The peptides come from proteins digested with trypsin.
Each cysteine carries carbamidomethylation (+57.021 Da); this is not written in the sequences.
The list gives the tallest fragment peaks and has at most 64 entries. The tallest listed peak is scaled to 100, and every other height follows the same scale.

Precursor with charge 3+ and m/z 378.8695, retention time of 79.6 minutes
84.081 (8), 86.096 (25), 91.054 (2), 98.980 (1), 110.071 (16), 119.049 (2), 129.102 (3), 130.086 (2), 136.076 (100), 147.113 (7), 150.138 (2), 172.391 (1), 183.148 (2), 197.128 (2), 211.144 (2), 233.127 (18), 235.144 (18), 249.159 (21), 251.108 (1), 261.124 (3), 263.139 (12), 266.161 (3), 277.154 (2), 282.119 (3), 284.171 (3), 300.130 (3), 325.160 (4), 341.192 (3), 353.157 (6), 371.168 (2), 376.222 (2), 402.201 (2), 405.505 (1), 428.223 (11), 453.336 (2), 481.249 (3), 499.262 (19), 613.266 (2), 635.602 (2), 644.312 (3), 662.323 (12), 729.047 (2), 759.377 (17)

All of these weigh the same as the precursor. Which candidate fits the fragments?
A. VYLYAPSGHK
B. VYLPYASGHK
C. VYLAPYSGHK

Option B. b and y ions that find a matching peak: 7 for A, 9 for B and 7 for C.

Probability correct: 0.99
Fragment assignments: imm. K-NH3 84.081, imm. L/I 86.096, imm. H 110.071, y1-H2O+ 129.102, y1-NH3+ 130.086, imm. Y 136.076, y1+ 147.113, internal-LP-CO 183.148, internal-LP 211.144, internal-PY-CO 233.127, a2+ 235.144, internal-YL-CO 249.159, internal-PY 261.124, b2+ 263.139, y2-H2O+ 266.161, internal-YL 277.154, internal-SGH 282.119, y2+ 284.171, y3+ 341.192, internal-ASGH 353.157, b3+ 376.222, y4+ 428.223, y5-H2O+ 481.249, y5+ 499.262, y6-H2O+ 644.312, y6+ 662.323, y7+ 759.377